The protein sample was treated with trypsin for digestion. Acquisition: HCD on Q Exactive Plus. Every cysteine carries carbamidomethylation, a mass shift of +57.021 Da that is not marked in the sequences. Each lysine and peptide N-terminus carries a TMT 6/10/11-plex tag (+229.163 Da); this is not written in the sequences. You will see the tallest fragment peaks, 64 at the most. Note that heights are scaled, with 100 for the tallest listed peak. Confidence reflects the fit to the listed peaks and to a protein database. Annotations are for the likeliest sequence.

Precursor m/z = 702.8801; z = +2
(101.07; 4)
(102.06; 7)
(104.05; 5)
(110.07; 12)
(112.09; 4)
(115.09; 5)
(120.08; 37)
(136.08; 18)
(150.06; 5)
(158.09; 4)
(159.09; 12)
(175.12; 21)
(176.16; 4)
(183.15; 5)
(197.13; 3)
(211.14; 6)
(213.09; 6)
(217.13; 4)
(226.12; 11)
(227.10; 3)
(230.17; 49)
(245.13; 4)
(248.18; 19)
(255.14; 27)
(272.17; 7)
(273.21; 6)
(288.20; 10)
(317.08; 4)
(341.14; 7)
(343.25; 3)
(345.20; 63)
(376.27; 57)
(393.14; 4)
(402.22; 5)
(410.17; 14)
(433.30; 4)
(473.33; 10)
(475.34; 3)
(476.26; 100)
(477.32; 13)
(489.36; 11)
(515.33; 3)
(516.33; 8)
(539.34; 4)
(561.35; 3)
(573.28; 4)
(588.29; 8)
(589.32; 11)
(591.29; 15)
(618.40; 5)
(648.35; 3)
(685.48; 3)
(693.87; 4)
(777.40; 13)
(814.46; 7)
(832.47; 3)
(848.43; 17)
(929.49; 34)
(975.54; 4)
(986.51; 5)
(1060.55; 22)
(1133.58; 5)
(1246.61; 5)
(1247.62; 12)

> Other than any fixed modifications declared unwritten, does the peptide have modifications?
No.

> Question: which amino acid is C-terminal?
R, that is, arginine.

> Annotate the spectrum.
imm R-NH3 (112.09), imm F (120.08), y1-NH3 (158.09), imm W (159.09), y1 (175.12), internal FP-CO (217.13), cleaved tag (230.17), internal FP (245.13), y2-NH3 (255.14), y2 (272.17), b1 (345.20), b2 (402.22), y4 (476.26), y5-H2O (573.28), b3 (588.29), y5 (591.29), prec-H2O++ (693.87), b5 (814.46), b6 (929.49), b7 (986.51), y9 (1060.55), b8 (1133.58)

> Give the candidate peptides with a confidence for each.
DGWLLDGFPR
Conf.: 99%

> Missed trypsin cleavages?
No.

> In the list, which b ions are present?
b1, b2, b3, b5, b6, b7 and b8.

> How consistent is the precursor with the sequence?
The mass error is +4.0 ppm, as the calculated m/z is 702.8773.